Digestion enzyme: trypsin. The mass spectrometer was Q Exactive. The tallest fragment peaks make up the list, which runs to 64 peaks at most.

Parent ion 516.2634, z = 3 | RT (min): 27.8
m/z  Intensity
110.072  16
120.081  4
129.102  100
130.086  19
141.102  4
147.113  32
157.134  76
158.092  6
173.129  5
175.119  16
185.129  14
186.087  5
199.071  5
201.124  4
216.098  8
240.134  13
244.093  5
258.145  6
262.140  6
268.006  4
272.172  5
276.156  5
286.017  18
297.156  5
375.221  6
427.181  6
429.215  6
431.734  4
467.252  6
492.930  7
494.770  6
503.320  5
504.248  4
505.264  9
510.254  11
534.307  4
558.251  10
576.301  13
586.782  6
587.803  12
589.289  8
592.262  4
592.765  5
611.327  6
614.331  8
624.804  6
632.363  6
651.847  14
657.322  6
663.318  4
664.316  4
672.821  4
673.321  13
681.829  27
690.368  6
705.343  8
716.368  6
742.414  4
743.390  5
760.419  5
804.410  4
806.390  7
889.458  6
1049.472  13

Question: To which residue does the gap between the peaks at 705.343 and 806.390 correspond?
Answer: The gap amounts to 101.047; the matching residue is threonine (T) at residue mass 101.048.

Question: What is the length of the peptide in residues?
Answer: The peptide is 14 residues long.

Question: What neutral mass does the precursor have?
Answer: Neutral mass = 3 × (m/z − 1.00728) = 1545.768 Da.

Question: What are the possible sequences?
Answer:
1. AINAKDQTEATQEK (confident)

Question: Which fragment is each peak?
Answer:
| m/z | ion |
|---|---|
| 129.10 | y1-H2O |
| 157.13 | a2 |
| 147.11 | y1 |
| 681.83 | y12++ |
| 130.09 | y1-NH3 |
| 185.13 | b2 |
| 576.30 | y5 |
| 1049.47 | y9 |
| 673.32 | y12-NH3++ |
| 510.25 | parent-H2O+++ |
| 505.26 | y4 |
| 705.34 | y6 |
| 216.10 | DQ-CO internal |
| 589.29 | y10++ |
| 806.39 | y7 |
| 258.15 | y2-H2O |
| 624.80 | y11++ |
| 158.09 | NA-CO internal |
| 244.09 | DQ internal |
| 186.09 | NA internal |
| 276.16 | y2 |
| 672.82 | y12-H2O++ |